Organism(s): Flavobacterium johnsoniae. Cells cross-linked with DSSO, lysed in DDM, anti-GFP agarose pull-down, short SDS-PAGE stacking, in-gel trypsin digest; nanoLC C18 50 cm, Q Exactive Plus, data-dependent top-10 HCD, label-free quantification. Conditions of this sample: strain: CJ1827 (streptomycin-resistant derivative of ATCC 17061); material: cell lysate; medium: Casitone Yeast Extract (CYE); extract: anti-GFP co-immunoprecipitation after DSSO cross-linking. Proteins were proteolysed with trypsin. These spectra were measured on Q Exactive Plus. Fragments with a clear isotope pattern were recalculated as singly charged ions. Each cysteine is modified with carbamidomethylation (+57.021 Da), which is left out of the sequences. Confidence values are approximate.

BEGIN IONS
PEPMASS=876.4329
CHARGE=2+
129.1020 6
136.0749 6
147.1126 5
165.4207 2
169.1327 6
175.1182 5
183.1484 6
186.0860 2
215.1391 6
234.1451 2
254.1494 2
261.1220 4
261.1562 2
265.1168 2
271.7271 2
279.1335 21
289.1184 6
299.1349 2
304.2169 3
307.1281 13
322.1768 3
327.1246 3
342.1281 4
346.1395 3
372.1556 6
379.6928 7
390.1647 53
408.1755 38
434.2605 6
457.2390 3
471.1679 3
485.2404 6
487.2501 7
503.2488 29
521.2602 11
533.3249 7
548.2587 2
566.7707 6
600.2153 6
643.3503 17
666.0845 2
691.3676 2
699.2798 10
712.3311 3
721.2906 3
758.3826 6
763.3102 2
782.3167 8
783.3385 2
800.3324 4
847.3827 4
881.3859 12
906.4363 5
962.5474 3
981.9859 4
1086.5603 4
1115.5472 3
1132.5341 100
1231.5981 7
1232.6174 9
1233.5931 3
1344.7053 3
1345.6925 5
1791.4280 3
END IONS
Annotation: y1 +K at 147.1126 | y2 +S at 234.1451 | y4 +TV at 434.2605 | y5 +V at 533.3249 | y8 +DEE at 906.4363 | y10 +PE at 1132.5341 | y10^2+ at 566.7707 | y11 +V at 1231.5981 | b2 +[Acetyl]-TY at 307.1281 | b3 +T at 408.1755 | b4 +I at 521.2602 | y1-H2O at 129.1020 | b2-H2O at 289.1184 | b3-H2O at 390.1647 | b4-H2O at 503.2488 | a2 at 279.1335 | TI internal at 215.1391 | YT internal at 265.1168 | PED internal at 342.1281 | PEDE internal at 471.1679 | PEDEE internal at 600.2153 | PEDEEV internal at 699.2798 | Y immonium at 136.0749
ID: [Acetyl]-TYTIVPEDEEVTVSK
Posterior probability: 90%
Monoisotopic mass: 1750.8513 Da
Precursor mass error: -0.0 ppm
Bond coverage: 9 of 14
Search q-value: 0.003
Measured neutral mass: 1750.851 Da